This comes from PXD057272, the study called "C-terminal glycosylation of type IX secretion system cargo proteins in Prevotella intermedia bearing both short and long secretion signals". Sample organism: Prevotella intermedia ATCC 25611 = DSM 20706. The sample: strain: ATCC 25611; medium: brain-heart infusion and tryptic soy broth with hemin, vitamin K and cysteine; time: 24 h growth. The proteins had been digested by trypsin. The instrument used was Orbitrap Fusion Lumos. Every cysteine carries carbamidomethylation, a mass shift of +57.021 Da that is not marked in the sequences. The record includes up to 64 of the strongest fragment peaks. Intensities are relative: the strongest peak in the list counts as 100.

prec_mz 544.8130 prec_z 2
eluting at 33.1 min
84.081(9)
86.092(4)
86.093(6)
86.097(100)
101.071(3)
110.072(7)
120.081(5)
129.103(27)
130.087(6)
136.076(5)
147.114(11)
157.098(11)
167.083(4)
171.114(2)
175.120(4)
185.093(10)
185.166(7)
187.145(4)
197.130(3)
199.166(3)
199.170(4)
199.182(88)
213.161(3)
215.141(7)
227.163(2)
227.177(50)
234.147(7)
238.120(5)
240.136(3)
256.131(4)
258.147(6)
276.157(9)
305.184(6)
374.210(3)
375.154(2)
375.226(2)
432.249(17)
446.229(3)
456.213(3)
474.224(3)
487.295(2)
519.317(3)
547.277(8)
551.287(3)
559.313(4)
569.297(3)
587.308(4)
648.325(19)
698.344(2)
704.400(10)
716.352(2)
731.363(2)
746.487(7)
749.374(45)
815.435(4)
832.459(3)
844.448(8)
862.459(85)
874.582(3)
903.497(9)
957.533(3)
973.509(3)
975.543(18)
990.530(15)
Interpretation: ILLTTDGVEK
Conf.: confident
Mass error: -1.0 ppm
Matched intensity: 75%
Bonds covered: 9 of 9
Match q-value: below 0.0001
Precursor neutral mass: 1087.611 Da
Ion assignments:
84.081 → imm(K-NH3)
86.097 → imm(L/I)
129.103 → y1-H2O
130.087 → y1-NH3
147.114 → y1
157.098 → internal GV
187.145 → internal LT-CO
197.130 → internal LT-H2O
199.182 → a2
215.141 → internal LT
227.177 → b2
258.147 → y2-H2O
276.157 → y2
375.154 → internal TTDG
375.226 → y3
432.249 → y4
547.277 → y5
648.325 → y6
731.363 → y7-H2O
749.374 → y7
844.448 → y8-H2O
862.459 → y8
957.533 → y9-H2O
975.543 → y9